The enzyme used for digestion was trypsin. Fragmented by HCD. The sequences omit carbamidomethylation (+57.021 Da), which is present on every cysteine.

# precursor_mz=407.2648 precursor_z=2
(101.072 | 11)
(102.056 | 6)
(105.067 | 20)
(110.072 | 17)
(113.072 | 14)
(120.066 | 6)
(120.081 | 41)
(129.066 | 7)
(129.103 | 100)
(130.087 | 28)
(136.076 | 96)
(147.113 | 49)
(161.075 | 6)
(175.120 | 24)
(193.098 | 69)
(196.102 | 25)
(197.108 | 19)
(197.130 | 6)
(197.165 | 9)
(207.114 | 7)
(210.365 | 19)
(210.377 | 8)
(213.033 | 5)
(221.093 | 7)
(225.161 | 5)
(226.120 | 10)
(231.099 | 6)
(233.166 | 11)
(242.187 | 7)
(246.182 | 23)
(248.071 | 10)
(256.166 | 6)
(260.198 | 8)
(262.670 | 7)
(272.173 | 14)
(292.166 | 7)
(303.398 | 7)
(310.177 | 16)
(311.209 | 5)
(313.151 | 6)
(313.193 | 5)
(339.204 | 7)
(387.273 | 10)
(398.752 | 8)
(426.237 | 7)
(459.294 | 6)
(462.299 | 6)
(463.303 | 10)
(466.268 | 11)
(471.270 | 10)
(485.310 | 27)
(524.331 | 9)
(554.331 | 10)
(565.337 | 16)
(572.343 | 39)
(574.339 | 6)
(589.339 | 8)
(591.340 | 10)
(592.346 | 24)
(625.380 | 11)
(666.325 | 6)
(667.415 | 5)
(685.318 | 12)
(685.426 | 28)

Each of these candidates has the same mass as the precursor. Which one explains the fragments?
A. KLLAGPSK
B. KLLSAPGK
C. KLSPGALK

Candidate C: KLSPGALK.

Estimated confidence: 95%
Peaks accounted for:
y1-18: 129.103
y1-17: 130.087
y1: 147.113
b2-17: 225.161
int(PGA): 226.120
b2: 242.187
y2: 260.198
b3-18: 311.209
int(SPGA): 313.151
int(PGAL): 339.204
prec-17^2+: 398.752
b5-17: 466.268
y5: 485.310
b6: 554.331
y6: 572.343
b7: 667.415
y7: 685.426